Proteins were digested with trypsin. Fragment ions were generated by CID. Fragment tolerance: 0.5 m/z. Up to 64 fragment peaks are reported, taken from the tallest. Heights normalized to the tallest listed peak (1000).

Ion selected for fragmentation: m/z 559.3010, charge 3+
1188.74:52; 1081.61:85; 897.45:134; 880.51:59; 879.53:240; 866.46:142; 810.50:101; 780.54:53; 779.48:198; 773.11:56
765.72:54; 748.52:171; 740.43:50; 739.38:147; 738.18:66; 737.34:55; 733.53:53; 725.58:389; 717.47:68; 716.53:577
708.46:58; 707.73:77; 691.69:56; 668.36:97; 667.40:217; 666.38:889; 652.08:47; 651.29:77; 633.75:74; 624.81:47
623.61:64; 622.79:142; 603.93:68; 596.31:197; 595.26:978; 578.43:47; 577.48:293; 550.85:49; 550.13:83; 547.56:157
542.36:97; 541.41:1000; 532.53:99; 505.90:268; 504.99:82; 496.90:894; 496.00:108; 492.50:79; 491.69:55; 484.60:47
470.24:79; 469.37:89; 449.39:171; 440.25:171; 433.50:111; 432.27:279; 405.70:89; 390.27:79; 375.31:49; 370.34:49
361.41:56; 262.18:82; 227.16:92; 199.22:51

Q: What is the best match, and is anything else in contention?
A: IINEPTAASLAYGIDK
Certainty: near certain, 99%

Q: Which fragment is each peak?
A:
y2: 262.18
y3: 375.31
y4: 432.27
y5: 595.26
y6: 666.38
y7: 779.48
y7²⁺: 390.27
y8: 866.46
y9²⁺: 469.37
y10²⁺: 504.99
y12²⁺: 603.93
y14²⁺: 725.58
b2: 227.16
b7: 739.38
b8: 810.50
b8²⁺: 405.70
b9: 897.45
b9²⁺: 449.39
b10²⁺: 505.90
b11: 1081.61
b11²⁺: 541.41
b12²⁺: 622.79
y10-H2O²⁺: 496.00
y14-H2O²⁺: 716.53
b9-H2O²⁺: 440.25
b10-H2O²⁺: 496.90
b11-H2O²⁺: 532.53
a2: 199.22
y5 isotope: 596.31
y6 isotope: 667.40
b7 isotope: 740.43
y7 isotope: 780.54

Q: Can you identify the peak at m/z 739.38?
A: m/z 739.38: b7, the first 7 residues (IINEPTA), charge 1+.